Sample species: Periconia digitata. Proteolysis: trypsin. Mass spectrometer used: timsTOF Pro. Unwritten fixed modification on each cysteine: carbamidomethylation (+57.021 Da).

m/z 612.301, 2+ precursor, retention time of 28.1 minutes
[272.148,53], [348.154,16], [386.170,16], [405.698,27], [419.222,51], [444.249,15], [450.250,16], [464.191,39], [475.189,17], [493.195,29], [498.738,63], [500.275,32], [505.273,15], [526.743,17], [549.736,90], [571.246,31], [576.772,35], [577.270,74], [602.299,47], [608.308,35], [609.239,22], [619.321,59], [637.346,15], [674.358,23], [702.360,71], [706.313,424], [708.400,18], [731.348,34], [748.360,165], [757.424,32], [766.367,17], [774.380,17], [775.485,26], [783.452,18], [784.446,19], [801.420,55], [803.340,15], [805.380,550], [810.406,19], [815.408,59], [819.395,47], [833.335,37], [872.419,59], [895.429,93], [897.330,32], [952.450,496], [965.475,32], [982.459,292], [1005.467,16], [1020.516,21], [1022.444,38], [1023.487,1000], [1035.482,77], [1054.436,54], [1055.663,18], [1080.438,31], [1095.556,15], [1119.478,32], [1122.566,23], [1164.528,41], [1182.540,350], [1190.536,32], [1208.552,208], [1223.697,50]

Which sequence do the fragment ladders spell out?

The precursor's neutral mass is 1222.587 Da, given m/z 612.301 and charge 2+.

y ions, from the C-terminus, starting at water plus a proton (19.018):
y(n) 464.191: +445.173 = an open gap
y(n) 577.270: +113.079 = L/I
y(n) 706.313: +129.043 = E
y(n) 805.380: +99.067 = V
y(n) 952.450: +147.070 = F
y(n) 1023.487: +71.037 = A
y(n) 1122.566: +99.079 = V
Interval from the last y ion to the full peptide (MH+): 101.03 = T

From these steps alone: TVAFVEL<gap 445.173>. I and L are not distinguished.

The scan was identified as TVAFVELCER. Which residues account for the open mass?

The gap of 445.173 is C[+57.0215]ER, calculated 445.174.
Its calculated mass is 1222.602 Da, and the precursor gives 1222.587.

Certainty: secure
Peak labels:
419.22 b4
464.19 y3
500.28 b5-H2O
577.27 y4
706.31 y5
805.38 y6
952.45 y7
1005.47 y8-H2O
1023.49 y8
1122.57 y9